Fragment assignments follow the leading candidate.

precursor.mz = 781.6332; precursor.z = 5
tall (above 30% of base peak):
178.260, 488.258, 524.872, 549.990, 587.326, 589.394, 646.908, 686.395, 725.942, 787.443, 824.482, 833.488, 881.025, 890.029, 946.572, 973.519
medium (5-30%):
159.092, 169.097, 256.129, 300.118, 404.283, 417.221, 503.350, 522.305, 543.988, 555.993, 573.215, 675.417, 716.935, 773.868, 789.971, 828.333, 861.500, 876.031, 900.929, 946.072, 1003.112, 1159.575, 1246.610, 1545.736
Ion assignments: y3 (417.221); y4 (488.258); y5 (587.326); y6 (686.395); y7 (787.443); y8 (973.519); y11 (1246.610); y14 (1545.736); y17 2+ (900.929); b1 (404.283); b2 (503.350); b4 2+ (524.872); b5 2+ (589.394); b6 2+ (646.908); b7 2+ (675.417); b8 2+ (725.942); b9 2+ (789.971); b10 2+ (833.488); b11 2+ (890.029); b12 2+ (946.572); b13 2+ (1003.112); b8-H2O 2+ (716.935); b10-H2O 2+ (824.482); b11-H2O 2+ (881.025); int PA (169.097); int PAS (256.129); int PSD (300.118); int PSDSGE (573.215); imm. W (159.092)
Best candidate: (+304.21)-VVIK(+304.21)EDGTQSLIIVPASPSDSGEWTVVAQNR
Est. probability: 99%
Chemical formula: C160[13C]14H285N41[15N]4O55 | Backbone bonds with an ion: 21 of 30 | Taxon: Mus musculus | Order not shown by the fragments: I3-K4, P15-S17, P18-D20, S21-E23, Q29-R31

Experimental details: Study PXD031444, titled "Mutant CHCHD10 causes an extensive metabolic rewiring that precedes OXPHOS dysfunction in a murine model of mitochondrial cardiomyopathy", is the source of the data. The material is from Mus musculus. Experimental condition: material: heart. Protease for the digest: trypsin. Acquisition: HCD on Orbitrap Fusion Lumos.